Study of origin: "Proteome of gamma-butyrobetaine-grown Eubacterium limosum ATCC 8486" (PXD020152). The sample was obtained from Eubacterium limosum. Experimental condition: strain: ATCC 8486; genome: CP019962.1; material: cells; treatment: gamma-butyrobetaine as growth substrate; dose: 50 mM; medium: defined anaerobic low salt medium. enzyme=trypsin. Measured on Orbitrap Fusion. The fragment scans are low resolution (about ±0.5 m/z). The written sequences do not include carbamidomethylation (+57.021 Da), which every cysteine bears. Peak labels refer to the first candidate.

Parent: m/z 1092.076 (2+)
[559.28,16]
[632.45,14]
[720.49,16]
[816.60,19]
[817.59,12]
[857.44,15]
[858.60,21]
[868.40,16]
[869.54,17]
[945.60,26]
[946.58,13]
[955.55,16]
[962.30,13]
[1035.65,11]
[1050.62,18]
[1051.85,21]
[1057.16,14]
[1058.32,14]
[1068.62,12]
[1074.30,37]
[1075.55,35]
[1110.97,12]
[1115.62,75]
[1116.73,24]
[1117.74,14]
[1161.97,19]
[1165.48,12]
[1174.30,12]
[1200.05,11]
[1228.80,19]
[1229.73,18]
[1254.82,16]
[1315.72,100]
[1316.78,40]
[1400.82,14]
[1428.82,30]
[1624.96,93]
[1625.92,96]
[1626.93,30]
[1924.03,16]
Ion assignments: 559.28 is b5 | 632.45 is y5 | 816.60 is y7 | 817.59 is y7 isotope | 868.40 is b8 | 869.54 is y16++ | 945.60 is y8 | 946.58 is y8 isotope | 955.55 is b9 | 1050.62 is b10-H2O | 1068.62 is b10 | 1115.62 is y10 | 1116.73 is y10 isotope | 1228.80 is y11 | 1229.73 is y11 isotope | 1315.72 is y12 | 1316.78 is y12 isotope | 1428.82 is y13 | 1624.96 is y15 | 1625.92 is y15 isotope | 1924.03 is b18
Candidates:
1) NESDLPVISIGLEALNEEIK, 99%
Monoisotopic mass: 2182.1369 Da
Neutral mass: 2182.137 Da
Order not fixed by the main ion series: N1-D4, P6-V7, G11-L12, A14-L15, N16-E18, I19-K20